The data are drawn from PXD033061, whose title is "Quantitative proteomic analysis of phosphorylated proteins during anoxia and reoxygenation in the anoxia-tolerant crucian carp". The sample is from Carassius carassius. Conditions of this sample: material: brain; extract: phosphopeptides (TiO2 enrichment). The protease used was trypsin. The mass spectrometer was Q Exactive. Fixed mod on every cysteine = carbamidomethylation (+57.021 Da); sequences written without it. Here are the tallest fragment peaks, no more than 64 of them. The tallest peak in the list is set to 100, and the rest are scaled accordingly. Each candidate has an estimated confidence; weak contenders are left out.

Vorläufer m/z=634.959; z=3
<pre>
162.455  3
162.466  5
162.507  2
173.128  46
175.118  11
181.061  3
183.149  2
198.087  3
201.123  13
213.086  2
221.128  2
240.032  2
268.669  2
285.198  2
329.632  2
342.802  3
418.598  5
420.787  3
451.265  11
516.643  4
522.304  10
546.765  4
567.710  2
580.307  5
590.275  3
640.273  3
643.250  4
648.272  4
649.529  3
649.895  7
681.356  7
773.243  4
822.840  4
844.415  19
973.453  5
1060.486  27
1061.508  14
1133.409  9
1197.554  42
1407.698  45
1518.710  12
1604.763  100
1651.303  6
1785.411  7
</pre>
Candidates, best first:
- SLS(+79.97)QPLHSEYTELYR (0.95)
Calculated monoisotopic mass: 1901.8561 Da | Matched intensity: 73% | Backbone bonds with an ion: 10 of 14 | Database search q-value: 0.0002 | Observed mass: 1901.855 Da | Order not fixed by the main ion series: S1-L2, S3-Q4, P5-L6, L13-Y14
Explained peaks:
1604.763	y13-H3PO4
173.128	a2
1407.698	y11
1197.554	y9
1060.486	y8
844.415	y6
201.123	b2
1518.710	y12-NH3
175.118	y1
451.265	y3
681.356	y5
580.307	y4
973.453	y7
590.275	y9-H2O^2+